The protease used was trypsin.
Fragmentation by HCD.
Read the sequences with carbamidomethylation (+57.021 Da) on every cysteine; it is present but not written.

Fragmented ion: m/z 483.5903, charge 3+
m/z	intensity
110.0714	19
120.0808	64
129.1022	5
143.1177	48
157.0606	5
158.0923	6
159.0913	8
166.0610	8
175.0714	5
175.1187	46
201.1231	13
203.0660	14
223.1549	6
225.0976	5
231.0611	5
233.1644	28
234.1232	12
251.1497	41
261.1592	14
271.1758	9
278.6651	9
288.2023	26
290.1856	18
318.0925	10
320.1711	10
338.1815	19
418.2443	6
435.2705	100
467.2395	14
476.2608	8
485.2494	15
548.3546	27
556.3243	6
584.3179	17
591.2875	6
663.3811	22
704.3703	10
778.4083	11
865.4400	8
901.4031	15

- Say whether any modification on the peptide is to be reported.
  No reportable modification.

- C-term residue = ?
  R (arginine).

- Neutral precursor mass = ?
  Result 1447.749 Da; calc: (m/z − 1.00728) × 3.

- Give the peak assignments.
  - 110.0714: immonium H
- 120.0808: immonium F
- 158.0923: y1-NH3
- 175.0714: int(SD-CO)
- 175.1187: y1
- 203.0660: int(SD)
- 223.1549: a2
- 225.0976: int(HS)
- 231.0611: int(DD)
- 233.1644: int(IF-CO)
- 234.1232: b4-H2O++
- 251.1497: b2
- 261.1592: int(IF)
- 271.1758: y2-NH3
- 288.2023: y2
- 318.0925: int(SDD)
- 320.1711: b3-H2O
- 338.1815: b3
- 418.2443: y3-NH3
- 435.2705: y3
- 467.2395: b4-H2O
- 485.2494: b4
- 548.3546: y4
- 556.3243: a5
- 584.3179: b5
- 663.3811: y5
- 778.4083: y6
- 865.4400: y7
- 901.4031: b8

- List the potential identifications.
  LHSFVSDDIFLR
Assignment confidence: 99%